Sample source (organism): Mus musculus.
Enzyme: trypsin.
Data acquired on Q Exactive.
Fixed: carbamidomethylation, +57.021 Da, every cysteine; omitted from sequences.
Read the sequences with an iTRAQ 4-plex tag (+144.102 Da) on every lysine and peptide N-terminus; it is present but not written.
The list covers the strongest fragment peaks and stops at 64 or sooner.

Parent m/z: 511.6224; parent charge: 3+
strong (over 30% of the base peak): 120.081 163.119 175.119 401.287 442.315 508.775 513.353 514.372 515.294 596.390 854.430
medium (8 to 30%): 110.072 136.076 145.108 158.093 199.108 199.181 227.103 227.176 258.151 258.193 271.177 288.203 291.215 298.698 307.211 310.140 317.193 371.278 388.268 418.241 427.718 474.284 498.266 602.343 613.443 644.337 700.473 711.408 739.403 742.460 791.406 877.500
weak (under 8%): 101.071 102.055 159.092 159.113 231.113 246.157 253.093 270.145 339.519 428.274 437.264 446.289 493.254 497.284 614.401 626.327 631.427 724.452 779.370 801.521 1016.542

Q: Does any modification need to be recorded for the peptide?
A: No, none.

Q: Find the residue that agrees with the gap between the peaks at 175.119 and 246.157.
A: The residue mass of alanine (A) is 71.037, which matches the gap of 71.038.

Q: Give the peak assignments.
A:
m/z 175.119: y_1 +R
m/z 246.157: y_2 +A
m/z 317.193: y_3 +A
m/z 418.241: y_4 +T
m/z 515.294: y_5 +P
m/z 258.151: y_5++
m/z 644.337: y_6 +E
m/z 791.406: y_7 +F
m/z 258.193: b_1 +I
m/z 371.278: b_2 +L
m/z 442.315: b_3 +A
m/z 513.353: b_4 +A
m/z 614.401: b_5 +T
m/z 742.460: b_6 +Q
m/z 158.093: y_1-NH3
m/z 497.284: y_5-H2O
m/z 498.266: y_5-NH3
m/z 626.327: y_6-H2O
m/z 596.390: b_5-H2O
m/z 724.452: b_6-H2O
m/z 199.108: internal-PT
m/z 227.103: internal-EP
m/z 270.145: internal-PTA
m/z 101.071: immonium Q
m/z 102.055: immonium E
m/z 120.081: immonium F
m/z 145.108: cleaved tag

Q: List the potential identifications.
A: ILAATQFEPTAAR
Confidence in the match: secure, 99%

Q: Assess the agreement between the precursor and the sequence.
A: theoretical_mz=511.6233; error=-1.7 ppm.

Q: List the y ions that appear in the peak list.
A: y1, y2, y3, y4, y5, y6 and y7.

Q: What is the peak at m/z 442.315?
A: m/z: 442.315 | Ion: b_3 | Description: the first 3 residues (ILA), charge 1+

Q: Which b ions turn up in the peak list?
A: b1, b2, b3, b4, b5 and b6.